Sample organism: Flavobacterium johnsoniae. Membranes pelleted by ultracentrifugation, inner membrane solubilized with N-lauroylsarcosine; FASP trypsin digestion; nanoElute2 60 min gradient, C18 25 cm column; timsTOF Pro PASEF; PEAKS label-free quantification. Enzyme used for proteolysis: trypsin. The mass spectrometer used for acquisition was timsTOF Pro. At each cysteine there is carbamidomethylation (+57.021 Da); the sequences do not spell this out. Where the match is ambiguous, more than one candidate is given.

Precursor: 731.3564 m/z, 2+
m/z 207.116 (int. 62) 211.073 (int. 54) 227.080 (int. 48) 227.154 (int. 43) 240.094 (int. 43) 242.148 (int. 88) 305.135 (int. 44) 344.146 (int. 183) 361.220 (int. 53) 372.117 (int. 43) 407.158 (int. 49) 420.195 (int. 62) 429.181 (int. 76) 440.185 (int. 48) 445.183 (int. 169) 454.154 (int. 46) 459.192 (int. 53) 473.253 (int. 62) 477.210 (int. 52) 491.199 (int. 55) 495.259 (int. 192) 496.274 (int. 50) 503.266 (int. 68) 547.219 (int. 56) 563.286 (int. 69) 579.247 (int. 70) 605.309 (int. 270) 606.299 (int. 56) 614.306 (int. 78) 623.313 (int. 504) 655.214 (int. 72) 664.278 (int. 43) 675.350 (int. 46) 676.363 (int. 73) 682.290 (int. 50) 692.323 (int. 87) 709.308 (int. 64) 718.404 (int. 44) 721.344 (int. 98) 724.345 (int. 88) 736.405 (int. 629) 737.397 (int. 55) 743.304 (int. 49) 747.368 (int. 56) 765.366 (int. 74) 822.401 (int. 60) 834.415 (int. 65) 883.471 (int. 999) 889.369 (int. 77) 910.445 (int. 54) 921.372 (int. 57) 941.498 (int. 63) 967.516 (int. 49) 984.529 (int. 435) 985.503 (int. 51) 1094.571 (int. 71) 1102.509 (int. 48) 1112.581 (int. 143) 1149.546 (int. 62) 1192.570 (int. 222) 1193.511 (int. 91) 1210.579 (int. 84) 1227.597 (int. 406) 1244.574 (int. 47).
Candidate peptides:
  AYDQTFLQNYAK: very strong
Mods: none
Calculated monoisotopic mass: 1460.6936 Da
Mass error: +3.2 ppm
Bonds covered: 8 of 11
Precursor neutral mass: 1460.698 Da
Order not shown by the fragments: A1-Y2, N9-Y10, A11-K12
Annotation:
m/z 207.116 (int. 62)[a(2)] 211.073 (int. 54)[?] 227.080 (int. 48)[?] 227.154 (int. 43)[?] 240.094 (int. 43)[?] 242.148 (int. 88)[?] 305.135 (int. 44)[?] 344.146 (int. 183)[?] 361.220 (int. 53)[?] 372.117 (int. 43)[?] 407.158 (int. 49)[int YDQ] 420.195 (int. 62)[?] 429.181 (int. 76)[?] 440.185 (int. 48)[?] 445.183 (int. 169)[?] 454.154 (int. 46)[?] 459.192 (int. 53)[?] 473.253 (int. 62)[?] 477.210 (int. 52)[int QNYA] 491.199 (int. 55)[?] 495.259 (int. 192)[y(4)] 496.274 (int. 50)[?] 503.266 (int. 68)[int FLQN] 547.219 (int. 56)[?] 563.286 (int. 69)[?] 579.247 (int. 70)[b(5)] 605.309 (int. 270)[y(10)-H2O^2] 606.299 (int. 56)[y(5)-NH3] 614.306 (int. 78)[y(10)^2] 623.313 (int. 504)[y(5)] 655.214 (int. 72)[?] 664.278 (int. 43)[?] 675.350 (int. 46)[?] 676.363 (int. 73)[?] 682.290 (int. 50)[?] 692.323 (int. 87)[?] 709.308 (int. 64)[?] 718.404 (int. 44)[?] 721.344 (int. 98)[?] 724.345 (int. 88)[?] 736.405 (int. 629)[y(6)] 737.397 (int. 55)[?] 743.304 (int. 49)[?] 747.368 (int. 56)[?] 765.366 (int. 74)[?] 822.401 (int. 60)[?] 834.415 (int. 65)[?] 883.471 (int. 999)[y(7)] 889.369 (int. 77)[?] 910.445 (int. 54)[?] 921.372 (int. 57)[?] 941.498 (int. 63)[?] 967.516 (int. 49)[?] 984.529 (int. 435)[y(8)] 985.503 (int. 51)[?] 1094.571 (int. 71)[y(9)-H2O] 1102.509 (int. 48)[?] 1112.581 (int. 143)[y(9)] 1149.546 (int. 62)[?] 1192.570 (int. 222)[?] 1193.511 (int. 91)[?] 1210.579 (int. 84)[y(10)-NH3] 1227.597 (int. 406)[y(10)] 1244.574 (int. 47)[b(10)].